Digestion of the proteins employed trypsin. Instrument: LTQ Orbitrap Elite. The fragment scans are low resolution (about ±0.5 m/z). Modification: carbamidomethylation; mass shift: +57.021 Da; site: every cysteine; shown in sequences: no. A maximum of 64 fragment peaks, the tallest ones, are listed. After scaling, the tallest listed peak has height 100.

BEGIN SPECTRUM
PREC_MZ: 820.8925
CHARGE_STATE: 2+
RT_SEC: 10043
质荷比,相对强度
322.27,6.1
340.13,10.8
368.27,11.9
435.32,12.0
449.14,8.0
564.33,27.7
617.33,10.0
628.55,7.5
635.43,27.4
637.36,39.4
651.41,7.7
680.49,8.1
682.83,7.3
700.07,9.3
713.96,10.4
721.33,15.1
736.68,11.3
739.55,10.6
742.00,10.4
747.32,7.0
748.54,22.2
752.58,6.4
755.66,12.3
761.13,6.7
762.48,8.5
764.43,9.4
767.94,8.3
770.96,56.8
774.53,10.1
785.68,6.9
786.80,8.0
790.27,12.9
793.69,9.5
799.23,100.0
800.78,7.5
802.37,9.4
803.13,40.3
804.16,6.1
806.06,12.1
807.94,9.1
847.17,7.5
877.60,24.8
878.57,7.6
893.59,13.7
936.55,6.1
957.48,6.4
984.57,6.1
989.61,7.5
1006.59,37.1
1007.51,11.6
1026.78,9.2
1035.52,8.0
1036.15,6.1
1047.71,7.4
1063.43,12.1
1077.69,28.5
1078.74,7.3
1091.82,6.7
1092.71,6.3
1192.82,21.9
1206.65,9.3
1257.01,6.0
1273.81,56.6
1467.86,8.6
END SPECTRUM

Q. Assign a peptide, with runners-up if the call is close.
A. DGYIDAEELAEIFR - secure

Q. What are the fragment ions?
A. 322.27: y2 | 435.32: y3 | 748.54: y6 | 877.60: y7 | 1006.59: y8 | 1077.69: y9 | 1192.82: y10 | 764.43: b7 | 893.59: b8 | 1206.65: b11 | 989.61: y8-NH3 | 617.33: b6-H2O | 564.33: b5 or y4 | 635.43: b6 or y5 | 878.57: y7 isotope | 1007.51: y8 isotope | 1078.74: y9 isotope

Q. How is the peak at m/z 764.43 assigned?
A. The ion at m/z 764.43 is b7, corresponding to the first 7 residues (DGYIDAE), charge 1+.

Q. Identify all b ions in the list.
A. b7, b8 and b11.

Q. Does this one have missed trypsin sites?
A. None were missed.

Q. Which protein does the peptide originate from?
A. Troponin C, skeletal muscle (TNNC2, P02587), residues 107 to 120; the same sequence is also encoded elsewhere (other genes: 26).